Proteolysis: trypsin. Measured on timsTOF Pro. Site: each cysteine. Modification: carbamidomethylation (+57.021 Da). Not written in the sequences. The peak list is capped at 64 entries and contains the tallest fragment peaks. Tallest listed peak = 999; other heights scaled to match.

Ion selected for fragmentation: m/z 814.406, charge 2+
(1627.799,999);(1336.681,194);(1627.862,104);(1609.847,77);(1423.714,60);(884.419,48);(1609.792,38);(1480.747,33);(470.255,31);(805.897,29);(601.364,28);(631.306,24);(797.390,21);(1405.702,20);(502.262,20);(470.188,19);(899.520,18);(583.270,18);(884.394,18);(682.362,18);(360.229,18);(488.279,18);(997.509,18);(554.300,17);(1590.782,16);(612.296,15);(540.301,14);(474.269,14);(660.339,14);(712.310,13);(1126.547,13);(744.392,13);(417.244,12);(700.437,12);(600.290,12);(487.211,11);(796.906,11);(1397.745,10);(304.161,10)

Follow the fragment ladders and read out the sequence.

The precursor appears at m/z 814.406 with charge 2+; its neutral mass is 1626.797 Da.

For the y series, read from the C-terminus and start from water plus a proton (19.018):
y2 304.161: +285.143 = a gap that could be E + R, or V + W
y3 417.244: +113.083 = L/I
y4 554.300: +137.056 = H
y5 682.362: +128.062 = Q
y6 797.390: +115.028 = D
y7 884.419: +87.029 = S
y8 997.509: +113.090 = L/I
y9 1126.547: +129.038 = E
y11 1336.681: +210.134 = a gap that could be L/I + P
y12 1423.714: +87.033 = S
y13 1480.747: +57.033 = G
Delta (MH+ - last y): 147.06 = F

Beginning at a proton (1.007), read the b ions from the N-terminus:
b 502.262: +501.255 = a gap (residues unknown)
b 631.306: +129.044 = E
b 744.392: +113.086 = L/I

Partial sequence: FGS[210.134]ELSDQHL[285.143]. Read L as L or I.

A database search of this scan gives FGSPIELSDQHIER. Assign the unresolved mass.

The gap of 210.134 is PI, calculated 210.137.
The gap of 285.143 is ER, calculated 285.144.
Calculated mass 1626.800 Da; observed 1626.797 Da.

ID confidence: 0.99
Interpreted peaks:
304.161: y2
417.244: y3
474.269: a5
502.262: b5
540.301: internal PIELS
554.300: y4
631.306: b6
660.339: y11-NH3 2+
682.362: y5
744.392: b7
797.390: y6
805.897: prec-NH3 2+
884.419: y7
997.509: y8
1126.547: y9
1336.681: y11
1405.702: y12-H2O
1423.714: y12
1480.747: y13
1627.799: prec